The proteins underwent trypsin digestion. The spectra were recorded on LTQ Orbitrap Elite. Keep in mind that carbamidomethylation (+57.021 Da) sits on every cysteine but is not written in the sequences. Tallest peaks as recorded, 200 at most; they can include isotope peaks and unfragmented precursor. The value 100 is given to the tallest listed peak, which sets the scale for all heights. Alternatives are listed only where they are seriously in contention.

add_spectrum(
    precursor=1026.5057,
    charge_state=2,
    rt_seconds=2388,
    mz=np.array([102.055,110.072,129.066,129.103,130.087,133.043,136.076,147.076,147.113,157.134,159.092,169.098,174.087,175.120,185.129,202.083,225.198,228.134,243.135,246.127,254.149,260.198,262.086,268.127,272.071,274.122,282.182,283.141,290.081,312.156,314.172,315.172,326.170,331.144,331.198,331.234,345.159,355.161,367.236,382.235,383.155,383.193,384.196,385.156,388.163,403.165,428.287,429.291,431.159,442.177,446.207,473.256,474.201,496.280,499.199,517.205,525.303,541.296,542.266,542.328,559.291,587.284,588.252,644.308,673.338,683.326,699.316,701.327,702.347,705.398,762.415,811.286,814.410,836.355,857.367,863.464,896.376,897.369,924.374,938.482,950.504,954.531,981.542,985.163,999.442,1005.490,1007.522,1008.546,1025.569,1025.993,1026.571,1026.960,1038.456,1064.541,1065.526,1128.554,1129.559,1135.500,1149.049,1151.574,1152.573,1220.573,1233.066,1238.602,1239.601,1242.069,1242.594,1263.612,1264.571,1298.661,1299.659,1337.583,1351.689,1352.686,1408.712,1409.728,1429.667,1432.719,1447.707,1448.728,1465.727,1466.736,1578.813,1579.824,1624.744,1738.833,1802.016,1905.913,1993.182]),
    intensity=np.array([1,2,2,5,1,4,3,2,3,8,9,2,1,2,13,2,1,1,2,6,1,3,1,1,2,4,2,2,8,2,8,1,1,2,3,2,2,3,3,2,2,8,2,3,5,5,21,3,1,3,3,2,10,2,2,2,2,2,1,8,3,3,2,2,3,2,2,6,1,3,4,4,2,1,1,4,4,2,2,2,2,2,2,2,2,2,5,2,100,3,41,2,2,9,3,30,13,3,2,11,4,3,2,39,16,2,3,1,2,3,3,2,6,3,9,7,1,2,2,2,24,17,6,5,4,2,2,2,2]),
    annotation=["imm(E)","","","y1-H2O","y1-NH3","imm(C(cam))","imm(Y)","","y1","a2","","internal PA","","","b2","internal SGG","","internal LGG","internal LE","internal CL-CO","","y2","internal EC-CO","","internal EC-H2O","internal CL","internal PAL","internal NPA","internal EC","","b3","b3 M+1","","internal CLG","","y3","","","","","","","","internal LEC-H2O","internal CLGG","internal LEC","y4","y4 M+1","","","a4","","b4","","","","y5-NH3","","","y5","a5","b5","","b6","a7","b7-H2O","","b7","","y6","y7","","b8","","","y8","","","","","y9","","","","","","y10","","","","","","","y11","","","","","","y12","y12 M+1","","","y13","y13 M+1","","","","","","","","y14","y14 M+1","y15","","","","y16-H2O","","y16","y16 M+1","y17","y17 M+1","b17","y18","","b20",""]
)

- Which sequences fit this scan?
  ALECLGGISSGGSTGYNPALK - 0.99

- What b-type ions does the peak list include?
  b2, b3, b4, b5, b6, b7, b8, b17 and b20.

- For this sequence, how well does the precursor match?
  The calculated m/z is 1026.5070, so the error is -1.2 ppm.

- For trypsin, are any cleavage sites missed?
  None present.

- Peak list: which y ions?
  y1, y2, y3, y4, y5, y6, y7, y8, y9, y10, y11, y12, y13, y14, y15, y16, y17 and y18.